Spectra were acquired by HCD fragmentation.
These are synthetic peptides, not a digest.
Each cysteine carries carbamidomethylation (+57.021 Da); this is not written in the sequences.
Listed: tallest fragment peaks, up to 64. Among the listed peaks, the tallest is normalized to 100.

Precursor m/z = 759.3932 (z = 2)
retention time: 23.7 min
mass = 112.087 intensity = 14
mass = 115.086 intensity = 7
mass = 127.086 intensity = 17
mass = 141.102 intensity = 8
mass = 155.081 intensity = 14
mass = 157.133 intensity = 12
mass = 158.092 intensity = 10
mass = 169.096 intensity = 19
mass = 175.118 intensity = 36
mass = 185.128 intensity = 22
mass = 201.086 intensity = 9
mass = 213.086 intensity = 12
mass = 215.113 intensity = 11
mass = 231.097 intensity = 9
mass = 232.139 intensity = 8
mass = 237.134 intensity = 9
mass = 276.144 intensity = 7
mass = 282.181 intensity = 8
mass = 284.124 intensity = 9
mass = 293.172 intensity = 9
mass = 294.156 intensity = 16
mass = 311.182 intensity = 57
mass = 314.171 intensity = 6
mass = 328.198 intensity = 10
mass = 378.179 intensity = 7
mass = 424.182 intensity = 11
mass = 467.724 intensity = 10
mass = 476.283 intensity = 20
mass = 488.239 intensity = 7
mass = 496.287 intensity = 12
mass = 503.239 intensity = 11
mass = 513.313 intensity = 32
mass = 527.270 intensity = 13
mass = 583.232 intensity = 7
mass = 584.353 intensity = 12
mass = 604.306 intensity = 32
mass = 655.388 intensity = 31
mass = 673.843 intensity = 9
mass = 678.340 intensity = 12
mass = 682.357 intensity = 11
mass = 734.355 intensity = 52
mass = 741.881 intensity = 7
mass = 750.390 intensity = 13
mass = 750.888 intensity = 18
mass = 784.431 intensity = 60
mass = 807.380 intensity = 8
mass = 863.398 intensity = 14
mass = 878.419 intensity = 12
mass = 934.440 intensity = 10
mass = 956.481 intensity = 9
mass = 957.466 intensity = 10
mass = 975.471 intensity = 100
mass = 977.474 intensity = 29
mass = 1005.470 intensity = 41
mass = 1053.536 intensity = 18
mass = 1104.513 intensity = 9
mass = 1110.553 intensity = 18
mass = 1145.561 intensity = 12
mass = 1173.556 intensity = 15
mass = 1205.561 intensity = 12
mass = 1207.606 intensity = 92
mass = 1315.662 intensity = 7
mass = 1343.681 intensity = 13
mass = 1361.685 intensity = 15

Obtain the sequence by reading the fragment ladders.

Precursor: m/z 759.3932; charge: 2+; neutral mass: 1516.772 Da.

Starting from water plus a proton (19.018), the y series reads from the C-terminus:
y1 175.118: +156.100 = R
y2 232.139: +57.021 = G
y(n) 513.313: +281.174 = an unassigned stretch
y(n) 584.353: +71.040 = A
y(n) 655.388: +71.035 = A
y(n) 784.431: +129.043 = E
y(n) 956.481: +172.050 = a gap that could be D + G
y(n) 1053.536: +97.055 = P
y(n) 1110.553: +57.017 = G
y(n) 1207.606: +97.053 = P
Interval from the last y ion to the full peptide (MH+): 310.17 = an unassigned stretch

b series from the N-terminal end, starting value H+ (1.007):
b2 155.081: +154.074 = a gap that could be G + P
b3 311.182: +156.101 = R
b(n) 734.355: +423.173 = an unassigned stretch
b(n) 863.398: +129.043 = E
b(n) 934.440: +71.042 = A
b(n) 1005.470: +71.030 = A
b(n) 1173.556: +168.086 = a gap that could be A + P
b(n) 1343.681: +170.125 = a gap that could be A + V, or G + L/I
Taking water and the last b ion from MH+ leaves 156.09 = R

b 1173.556 plus y 232.139 differs from the neutral mass plus two protons by 113.09 = L/I

What the steps support is [154.074 Da]RPGP[172.050 Da]EAA[168.086 Da]LGR; they leave the rest open. I and L are not distinguished.

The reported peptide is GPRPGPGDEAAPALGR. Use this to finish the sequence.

GP weighs 154.074, for the gap of 154.074.
GD weighs 172.048, for the gap of 172.050.
PA weighs 168.090, for the gap of 168.086.
The whole peptide comes to 1516.775 Da, against 1516.772 measured.

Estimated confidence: 99%
Assigned peaks: 112.087 = immonium R-NH3; 127.086 = a2; 141.102 = internal AP-CO; 155.081 = b2; 157.133 = internal AL-CO; 158.092 = y1-NH3; 169.096 = internal AP; 175.118 = y1; 185.128 = internal AL; 201.086 = internal EA; 215.113 = y2-NH3; 232.139 = y2; 282.181 = internal PAL; 293.172 = b3-H2O; 294.156 = b3-NH3; 311.182 = b3; 328.198 = y3-NH3; 424.182 = internal PGPGD; 467.724 = b10^2+; 496.287 = y5-NH3; 503.239 = b11^2+; 513.313 = y5; 527.270 = y11^2+; 584.353 = y6; 604.306 = y13^2+; 655.388 = y7; 673.843 = y14-NH3^2+; 682.357 = y14^2+; 734.355 = b8; 750.390 = parent-H2O^2+; 750.888 = parent-NH3^2+; 784.431 = y8; 863.398 = b9; 934.440 = b10; 956.481 = y10; 977.474 = a11; 1005.470 = b11; 1053.536 = y11; 1110.553 = y12; 1145.561 = a13; 1173.556 = b13; 1207.606 = y13; 1343.681 = b15